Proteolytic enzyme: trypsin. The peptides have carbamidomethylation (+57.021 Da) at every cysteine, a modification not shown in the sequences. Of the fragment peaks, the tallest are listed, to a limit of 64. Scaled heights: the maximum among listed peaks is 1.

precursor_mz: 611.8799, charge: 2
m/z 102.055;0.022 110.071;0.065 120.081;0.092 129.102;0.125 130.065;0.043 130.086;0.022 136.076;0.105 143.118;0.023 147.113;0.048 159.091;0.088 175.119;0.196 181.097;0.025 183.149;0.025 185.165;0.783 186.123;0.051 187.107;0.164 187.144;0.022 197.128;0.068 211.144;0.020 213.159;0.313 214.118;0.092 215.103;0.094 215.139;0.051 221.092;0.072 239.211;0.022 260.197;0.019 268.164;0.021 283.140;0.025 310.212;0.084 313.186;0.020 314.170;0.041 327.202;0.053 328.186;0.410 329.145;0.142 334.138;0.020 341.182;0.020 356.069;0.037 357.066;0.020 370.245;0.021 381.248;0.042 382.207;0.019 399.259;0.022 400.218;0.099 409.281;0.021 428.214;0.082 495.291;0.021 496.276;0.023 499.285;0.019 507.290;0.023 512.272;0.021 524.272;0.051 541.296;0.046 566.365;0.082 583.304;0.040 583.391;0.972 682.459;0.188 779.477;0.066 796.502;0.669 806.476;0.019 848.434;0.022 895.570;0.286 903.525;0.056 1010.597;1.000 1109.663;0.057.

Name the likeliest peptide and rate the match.
- LVDVNVPVIVR [very strong]

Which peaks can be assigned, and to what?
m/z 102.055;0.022 [?] 110.071;0.065 [?] 120.081;0.092 [?] 129.102;0.125 [?] 130.065;0.043 [?] 130.086;0.022 [?] 136.076;0.105 [?] 143.118;0.023 [?] 147.113;0.048 [?] 159.091;0.088 [?] 175.119;0.196 [y1] 181.097;0.025 [?] 183.149;0.025 [?] 185.165;0.783 [a2] 186.123;0.051 [int. VN-CO] 187.107;0.164 [int. VD-CO] 187.144;0.022 [?] 197.128;0.068 [int. VP] 211.144;0.020 [?] 213.159;0.313 [b2] 214.118;0.092 [int. VN] 215.103;0.094 [int. VD] 215.139;0.051 [?] 221.092;0.072 [?] 239.211;0.022 [?] 260.197;0.019 [?] 268.164;0.021 [?] 283.140;0.025 [?] 310.212;0.084 [int. PVI] 313.186;0.020 [int. VNV] 314.170;0.041 [int. VDV] 327.202;0.053 [?] 328.186;0.410 [b3] 329.145;0.142 [int. DVN] 334.138;0.020 [?] 341.182;0.020 [?] 356.069;0.037 [?] 357.066;0.020 [?] 370.245;0.021 [y3-NH3] 381.248;0.042 [?] 382.207;0.019 [?] 399.259;0.022 [?] 400.218;0.099 [?] 409.281;0.021 [int. VPVI] 428.214;0.082 [int. VDVN] 495.291;0.021 [?] 496.276;0.023 [?] 499.285;0.019 [?] 507.290;0.023 [?] 512.272;0.021 [?] 524.272;0.051 [b5-NH3] 541.296;0.046 [b5] 566.365;0.082 [y5-NH3] 583.304;0.040 [?] 583.391;0.972 [y5] 682.459;0.188 [y6] 779.477;0.066 [y7-NH3] 796.502;0.669 [y7] 806.476;0.019 [?] 848.434;0.022 [?] 895.570;0.286 [y8] 903.525;0.056 [?] 1010.597;1.000 [y9] 1109.663;0.057 [y10].

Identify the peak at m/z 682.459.
For m/z 682.459, the assignment is y6: the last 6 residues (VPVIVR), charge 1+.

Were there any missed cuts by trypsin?
No missed sites.

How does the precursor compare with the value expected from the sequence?
The error is +0.6 ppm relative to the theoretical m/z of 611.8795.